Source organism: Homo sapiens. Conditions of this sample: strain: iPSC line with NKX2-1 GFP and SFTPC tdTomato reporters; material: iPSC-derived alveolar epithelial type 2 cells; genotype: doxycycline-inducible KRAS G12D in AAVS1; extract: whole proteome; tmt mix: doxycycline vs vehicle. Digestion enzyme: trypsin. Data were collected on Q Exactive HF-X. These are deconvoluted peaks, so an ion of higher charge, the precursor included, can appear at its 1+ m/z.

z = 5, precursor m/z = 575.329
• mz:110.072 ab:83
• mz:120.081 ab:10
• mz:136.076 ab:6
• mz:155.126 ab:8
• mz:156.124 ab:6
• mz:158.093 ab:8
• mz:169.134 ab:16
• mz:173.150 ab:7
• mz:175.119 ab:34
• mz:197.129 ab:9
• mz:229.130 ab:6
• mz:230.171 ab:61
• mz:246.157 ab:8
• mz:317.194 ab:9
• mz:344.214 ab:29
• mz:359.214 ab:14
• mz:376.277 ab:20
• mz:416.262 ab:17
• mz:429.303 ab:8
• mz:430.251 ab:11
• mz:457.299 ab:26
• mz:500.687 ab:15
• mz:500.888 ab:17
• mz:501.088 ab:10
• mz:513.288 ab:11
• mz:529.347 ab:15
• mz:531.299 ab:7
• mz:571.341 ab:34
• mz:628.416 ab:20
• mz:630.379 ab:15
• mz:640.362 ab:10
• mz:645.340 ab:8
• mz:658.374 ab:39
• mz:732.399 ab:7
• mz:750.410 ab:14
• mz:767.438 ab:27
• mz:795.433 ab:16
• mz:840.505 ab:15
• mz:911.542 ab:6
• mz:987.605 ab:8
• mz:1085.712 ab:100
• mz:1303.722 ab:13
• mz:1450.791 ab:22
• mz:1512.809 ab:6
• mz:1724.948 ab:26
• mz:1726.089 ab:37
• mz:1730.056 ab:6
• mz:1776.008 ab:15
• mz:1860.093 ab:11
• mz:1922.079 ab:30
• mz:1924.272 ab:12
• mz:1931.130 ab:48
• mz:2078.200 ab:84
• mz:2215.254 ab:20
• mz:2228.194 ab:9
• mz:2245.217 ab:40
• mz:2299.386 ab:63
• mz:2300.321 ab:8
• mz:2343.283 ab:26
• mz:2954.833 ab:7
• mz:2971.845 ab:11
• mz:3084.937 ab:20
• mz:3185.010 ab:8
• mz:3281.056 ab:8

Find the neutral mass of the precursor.
It comes to 2871.609 Da, via (m/z − 1.00728) × 5.

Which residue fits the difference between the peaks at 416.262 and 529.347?
Taking the difference yields 113.085, in agreement with leucine or isoleucine (L/I), residue mass 113.084.

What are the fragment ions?
110.072 [immonium H]; 120.081 [immonium F]; 158.093 [y1-NH3]; 175.119 [y1]; 229.130 [y2-NH3]; 230.171 [tag ion]; 246.157 [y2]; 317.194 [y3]; 344.214 [b1]; 416.262 [y4]; 429.303 [a2]; 457.299 [b2]; 529.347 [y5]; 571.341 [b3]; 628.416 [y6]; 630.379 [a4]; 640.362 [b4-H2O]; 658.374 [b4]; 767.438 [a5]; 795.433 [b5]; 1860.093 [y12]; 1931.130 [y13]; 2078.200 [y14]; 2215.254 [y15]; 2228.194 [b13-NH3]; 2245.217 [b13]

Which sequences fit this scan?
[TMT6plex]-NINSHFANK[TMT6plex]K[TMT6plex]C[Carbamidomethyl]QDVIVAAR
Match confidence: confident